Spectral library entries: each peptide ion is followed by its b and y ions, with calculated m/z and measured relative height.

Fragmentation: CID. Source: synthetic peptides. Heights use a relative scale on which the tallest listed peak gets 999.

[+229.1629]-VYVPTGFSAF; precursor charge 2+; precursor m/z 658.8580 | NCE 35
237.123 45 y2
324.155 136 y3
471.224 45 y4
492.302 45 b2
528.245 91 y5
591.370 999 b3
726.346 772 y7
789.471 136 b5
846.492 182 b6
993.561 454 b7
1080.593 136 b8

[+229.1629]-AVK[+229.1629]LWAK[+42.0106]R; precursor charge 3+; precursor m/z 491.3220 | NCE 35
175.119 150 y1
301.207 100 b1
345.224 30 y2
379.270 230 b3^2
400.276 70 b2
416.262 70 y3
435.812 210 b4^2
528.852 310 b5^2
536.845 150 y6^2
564.371 719 b6^2
586.379 280 y7^2
602.341 100 y4
649.423 999 b7^2
715.425 80 y5
757.534 10 b3
870.618 10 b4
1127.734 10 b6

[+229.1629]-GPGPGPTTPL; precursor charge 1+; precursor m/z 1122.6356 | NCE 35
441.266 80 b3
528.303 30 y5
538.319 10 b4
595.340 150 b5
682.377 160 y7
692.393 20 b6
739.398 30 y8
793.441 250 b7
836.451 649 y9
894.488 999 b8
991.541 120 b9

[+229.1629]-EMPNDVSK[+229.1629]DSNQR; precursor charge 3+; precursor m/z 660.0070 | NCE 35
303.178 10 y2
359.213 150 b1
417.220 20 y3
488.772 20 y6^2
490.253 200 b2
504.252 609 y4
532.288 40 y7^2
581.823 779 y8^2
587.306 20 b3
619.279 50 y5
639.336 40 y9^2
680.371 70 b8^2
701.349 40 b4
737.884 999 b9^2
744.884 250 y11^2
781.400 50 b10^2
810.404 180 y12^2
816.376 609 b5
838.422 100 b11^2
902.451 160 b12^2
915.444 40 b6
1002.476 10 b7
1063.569 20 y7
1162.638 10 y8

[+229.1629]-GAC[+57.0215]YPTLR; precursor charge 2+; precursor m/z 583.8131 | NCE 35
175.119 150 y1
287.192 80 b1
288.203 50 y2
358.229 80 b2
389.251 50 y3
440.721 70 y7^2
486.303 200 y4
518.259 380 b3
649.367 130 y5
681.323 999 b4
778.376 30 b5
809.397 190 y6
879.423 480 b6
880.435 270 y7
992.507 390 b7

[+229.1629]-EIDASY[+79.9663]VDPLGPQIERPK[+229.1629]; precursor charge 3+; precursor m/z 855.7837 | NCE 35
315.218 10 y3^2
359.213 10 b1
472.297 10 b2
473.328 30 y2
548.837 30 y7^2
577.348 80 y8^2
587.324 90 b3
629.430 10 y3
658.361 20 b4
682.417 999 y10^2
739.930 10 y11^2
990.014 80 y15^2
1047.011 20 b16^2
1087.491 10 b7
1096.668 10 y7
1104.069 30 y17^2
1153.689 20 y8
1202.518 300 b8
1412.655 10 b10

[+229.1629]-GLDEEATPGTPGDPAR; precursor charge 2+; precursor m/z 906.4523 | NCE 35
287.192 40 b1
343.209 999 y3
400.276 40 b2
515.303 529 b3
612.310 160 y6
644.345 140 b4
713.358 40 y7
763.360 20 y15^2
770.379 10 y8
773.388 340 b5
844.425 200 b6
867.432 599 y9
945.473 519 b7
968.480 70 y10
1039.517 140 y11
1099.547 40 b9
1168.559 50 y12
1200.595 240 b10
1297.647 280 b11
1354.669 20 b12
1412.629 40 y14
1469.696 889 b13
1525.713 10 y15
1637.786 20 b15

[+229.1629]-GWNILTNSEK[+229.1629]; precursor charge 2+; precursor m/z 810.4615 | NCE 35
287.192 130 b1
376.276 529 y1
473.271 210 b2
505.318 170 y2
574.330 40 y8^2
587.314 889 b3
592.350 350 y3
700.398 909 b4
706.393 450 y4
813.482 360 b5
914.530 280 b6
920.525 999 y6
1028.573 210 b7
1033.609 320 y7
1115.605 110 b8
1147.652 350 y8
1244.647 330 b9
1333.731 100 y9

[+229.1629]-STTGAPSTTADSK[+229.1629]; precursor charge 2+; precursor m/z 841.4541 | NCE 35
317.202 60 b1
376.276 80 y1
418.250 50 b2
463.308 999 y2
519.298 90 b3
553.798 10 y9^2
576.319 330 b4
578.335 90 y3
582.309 10 y10^2
632.833 10 y11^2
647.356 679 b5
649.372 90 y4
744.409 20 b6
750.419 90 y5
831.441 240 b7
851.467 30 y6
932.489 50 b8
938.499 70 y7
1033.536 60 b9
1035.552 969 y8
1104.573 60 b10
1106.589 70 y9
1163.611 160 y10
1219.600 849 b11
1264.658 100 y11
1306.632 40 b12
1365.706 110 y12

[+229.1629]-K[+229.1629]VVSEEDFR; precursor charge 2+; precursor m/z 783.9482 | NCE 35
322.187 659 y2
437.214 30 y3
501.323 10 b5^2
566.257 70 y4
587.428 100 b1
623.358 150 b7^2
686.497 70 b2
695.299 10 y5
696.892 70 b8^2
785.565 20 b3
872.597 20 b4
881.400 40 y7
980.468 60 y8
1001.640 100 b5
1130.682 60 b6
1245.709 999 b7
1392.777 40 b8

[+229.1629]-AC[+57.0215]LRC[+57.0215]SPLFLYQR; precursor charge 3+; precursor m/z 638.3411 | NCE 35
301.207 39 b1
303.178 39 y2
365.715 157 b4^2
445.731 78 b5^2
461.238 196 b2
466.241 215 y3
468.769 39 y7^2
489.247 176 b6^2
512.285 39 y8^2
537.773 59 b7^2
579.325 568 y4
592.300 59 y9^2
594.315 353 b8^2
667.849 783 b9^2
670.351 78 y10^2
724.391 999 b10^2
726.393 392 y5
730.423 20 b4
805.923 490 b11^2
806.908 157 y12^2
839.477 78 y6
869.952 901 b12^2
936.530 392 y7
1023.562 98 y8
1183.593 98 y9
1334.691 20 b9

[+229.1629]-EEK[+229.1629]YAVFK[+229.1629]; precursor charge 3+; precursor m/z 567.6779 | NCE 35
359.213 120 b1
376.276 170 y1
423.260 190 b3^2
488.255 140 b2
504.792 440 b4^2
523.344 470 y2
540.310 999 b5^2
589.845 460 b6^2
607.389 200 y6^2
622.413 280 y3
663.379 210 b7^2
671.910 350 y7^2
693.450 210 y4
845.513 10 b3
856.513 110 y5
1079.614 30 b5
1178.682 30 b6
1325.751 10 b7

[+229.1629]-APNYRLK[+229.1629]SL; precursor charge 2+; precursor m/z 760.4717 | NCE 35
301.207 410 b1
416.237 40 b5^2
504.824 30 y6^2
512.303 60 b3
561.845 10 y7^2
576.392 110 y3
610.372 639 y8^2
651.408 310 b7^2
675.366 60 b4
689.476 200 y4
694.924 559 b8^2
831.467 100 b5
845.577 40 y5
944.552 50 b6
1008.640 60 y6
1122.683 20 y7
1219.736 999 y8